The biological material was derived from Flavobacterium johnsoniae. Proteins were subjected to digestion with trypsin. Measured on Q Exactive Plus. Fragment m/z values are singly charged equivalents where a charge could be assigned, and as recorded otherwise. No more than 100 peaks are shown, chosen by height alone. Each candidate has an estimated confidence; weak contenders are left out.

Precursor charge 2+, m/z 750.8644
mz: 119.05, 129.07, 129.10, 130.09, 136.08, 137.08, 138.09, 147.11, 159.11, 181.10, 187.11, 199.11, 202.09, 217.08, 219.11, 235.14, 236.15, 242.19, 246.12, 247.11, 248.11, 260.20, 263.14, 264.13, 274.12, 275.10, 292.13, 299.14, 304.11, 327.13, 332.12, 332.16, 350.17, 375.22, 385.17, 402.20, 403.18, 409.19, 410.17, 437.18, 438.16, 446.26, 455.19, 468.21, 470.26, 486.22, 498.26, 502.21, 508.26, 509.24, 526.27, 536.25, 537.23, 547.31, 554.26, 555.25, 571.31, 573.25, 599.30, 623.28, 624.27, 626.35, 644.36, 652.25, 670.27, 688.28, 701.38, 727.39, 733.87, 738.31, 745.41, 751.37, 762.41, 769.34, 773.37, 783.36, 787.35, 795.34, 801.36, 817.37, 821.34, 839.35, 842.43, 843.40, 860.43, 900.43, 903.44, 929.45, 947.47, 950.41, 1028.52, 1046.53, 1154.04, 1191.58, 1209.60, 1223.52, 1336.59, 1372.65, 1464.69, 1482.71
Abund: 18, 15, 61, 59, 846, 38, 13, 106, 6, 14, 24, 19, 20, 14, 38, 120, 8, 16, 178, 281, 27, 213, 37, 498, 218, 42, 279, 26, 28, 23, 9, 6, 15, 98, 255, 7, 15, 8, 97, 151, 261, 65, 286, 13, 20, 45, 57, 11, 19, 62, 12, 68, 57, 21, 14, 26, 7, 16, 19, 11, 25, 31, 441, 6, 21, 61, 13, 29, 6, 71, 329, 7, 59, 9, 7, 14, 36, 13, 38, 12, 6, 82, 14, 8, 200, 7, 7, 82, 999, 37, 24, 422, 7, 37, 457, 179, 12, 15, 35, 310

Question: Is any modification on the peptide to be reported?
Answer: No, none.

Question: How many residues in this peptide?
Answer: Residues: 13.

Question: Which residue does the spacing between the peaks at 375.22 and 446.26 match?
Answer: The observed gap, 71.04, agrees with the residue mass of alanine (A), 71.04.

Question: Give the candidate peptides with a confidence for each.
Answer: QYYVSDTPTADIK (confidence 99%)

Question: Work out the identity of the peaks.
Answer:
129.10 → y1-18
130.09 → y1-17
136.08 → immonium Y
137.08 → immonium Y isotope
147.11 → y1
159.11 → internal VS-28
181.10 → internal TP-18
187.11 → internal VS
199.11 → internal TP
217.08 → internal DT
235.14 → internal YV-28
236.15 → internal YV-28 isotope
242.19 → y2-18
260.20 → y2
263.14 → internal YV
264.13 → a2
274.12 → b2-18
292.13 → b2
299.14 → internal YY-28
304.11 → internal SDT
327.13 → internal YY
332.16 → internal YVS-18
350.17 → internal YVS
375.22 → y3
385.17 → internal PTAD
403.18 → internal VSDT
437.18 → b3-18
438.16 → b3-17
446.26 → y4
455.19 → b3
498.26 → internal PTADI
526.27 → a4
536.25 → b4-18
537.23 → b4-17
547.31 → y5
554.26 → b4
623.28 → b5-18
624.27 → b5-17
626.35 → y6-18
644.36 → y6
727.39 → y7-18
738.31 → b6-18
745.41 → y7
839.35 → b7-18
842.43 → y8-18
843.40 → y8-17
860.43 → y8
929.45 → y9-18
947.47 → y9
1028.52 → y10-18
1046.53 → y10
1191.58 → y11-18
1209.60 → y11
1223.52 → b11-18
1336.59 → b12-18
1372.65 → y12

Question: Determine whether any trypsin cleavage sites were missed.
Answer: Count: 0.

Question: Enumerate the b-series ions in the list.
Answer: b2, b3 and b4.